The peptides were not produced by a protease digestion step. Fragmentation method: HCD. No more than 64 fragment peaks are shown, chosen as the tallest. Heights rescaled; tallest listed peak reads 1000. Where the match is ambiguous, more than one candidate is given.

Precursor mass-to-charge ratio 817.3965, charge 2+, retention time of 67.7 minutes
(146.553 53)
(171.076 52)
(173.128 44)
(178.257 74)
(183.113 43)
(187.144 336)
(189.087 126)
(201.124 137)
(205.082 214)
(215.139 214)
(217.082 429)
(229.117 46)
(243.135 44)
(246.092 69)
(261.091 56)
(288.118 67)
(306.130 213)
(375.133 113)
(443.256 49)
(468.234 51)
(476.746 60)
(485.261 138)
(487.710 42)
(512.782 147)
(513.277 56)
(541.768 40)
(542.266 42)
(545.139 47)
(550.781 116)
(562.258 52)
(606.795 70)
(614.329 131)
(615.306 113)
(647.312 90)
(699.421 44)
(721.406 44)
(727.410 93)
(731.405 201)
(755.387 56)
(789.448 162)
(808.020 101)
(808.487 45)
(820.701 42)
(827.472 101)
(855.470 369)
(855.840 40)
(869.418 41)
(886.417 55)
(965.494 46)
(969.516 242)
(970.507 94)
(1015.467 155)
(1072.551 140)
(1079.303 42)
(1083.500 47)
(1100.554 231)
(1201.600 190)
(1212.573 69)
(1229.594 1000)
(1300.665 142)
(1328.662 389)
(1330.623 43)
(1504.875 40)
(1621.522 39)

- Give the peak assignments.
  205.082 y2, 306.130 y3, 215.139 b2, 614.329 b5, 727.410 b6, 855.470 b7, 969.516 b8, 485.261 b8^2+, 1100.554 b9, 550.781 b9^2+, 1229.594 b10, 615.306 b10^2+, 1328.662 b11, 288.118 y3-H2O, 476.746 b8-NH3^2+, 542.266 b9-NH3^2+, 1212.573 b10-NH3, 606.795 b10-NH3^2+, 187.144 a2, 699.421 a6, 827.472 a7, 1201.600 a10, 1300.665 a11, 173.128 internal VT-CO, 183.113 internal VT-H2O, 189.087 internal TD-CO, 201.124 internal VT, 217.082 internal TD, 229.117 internal EV, 243.135 internal LE, 246.092 internal NM, 261.091 internal ME, 375.133 internal NME, 513.277 internal LENR

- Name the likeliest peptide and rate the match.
    TLENRLQNMEVTDA, 0.99

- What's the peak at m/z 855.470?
  The peak at m/z 855.470 comes from b7, that is, the first 7 residues (TLENRLQ), charge 1+.

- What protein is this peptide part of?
  Serine--tRNA ligase, cytoplasmic (SARS1, P49591), residues 501 to 514.